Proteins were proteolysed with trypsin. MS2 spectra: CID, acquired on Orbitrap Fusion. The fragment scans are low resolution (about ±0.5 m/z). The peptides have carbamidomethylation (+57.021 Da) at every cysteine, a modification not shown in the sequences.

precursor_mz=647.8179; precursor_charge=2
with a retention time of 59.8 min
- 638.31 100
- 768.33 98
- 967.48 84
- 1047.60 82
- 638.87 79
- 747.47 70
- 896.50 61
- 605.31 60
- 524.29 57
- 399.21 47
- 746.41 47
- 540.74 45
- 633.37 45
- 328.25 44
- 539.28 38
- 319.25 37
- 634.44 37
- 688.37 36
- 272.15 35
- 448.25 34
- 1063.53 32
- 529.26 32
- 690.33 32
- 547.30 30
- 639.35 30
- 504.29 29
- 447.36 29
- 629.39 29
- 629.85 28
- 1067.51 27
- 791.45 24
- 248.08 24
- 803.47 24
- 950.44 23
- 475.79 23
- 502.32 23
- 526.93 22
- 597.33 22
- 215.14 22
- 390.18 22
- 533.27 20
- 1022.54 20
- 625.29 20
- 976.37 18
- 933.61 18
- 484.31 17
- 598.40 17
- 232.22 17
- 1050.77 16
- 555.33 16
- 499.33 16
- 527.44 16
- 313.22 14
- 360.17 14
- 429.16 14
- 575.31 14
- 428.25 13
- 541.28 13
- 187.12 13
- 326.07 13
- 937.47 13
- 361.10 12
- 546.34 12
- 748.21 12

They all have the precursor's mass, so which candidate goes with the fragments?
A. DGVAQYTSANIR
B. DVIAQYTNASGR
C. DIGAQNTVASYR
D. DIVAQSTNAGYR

Result: B, DVIAQYTNASGR. Tally of matched b and y ions: 2 for A, 19 for B, 0 for C and 8 for D.

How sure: very high, 99%
Peak annotations:
  187.12 a2
  215.14 b2
  232.22 y2
  319.25 y3
  328.25 b3
  390.18 y4
  399.21 b4
  484.31 y9++
  499.33 a5
  504.29 y5
  527.44 b5
  540.74 y10++
  605.31 y6
  638.87 parent-H2O++
  690.33 b6
  768.33 y7
  791.45 b7
  896.50 y8
  950.44 y9-NH3
  967.48 y9
  976.37 b9
  1063.53 b10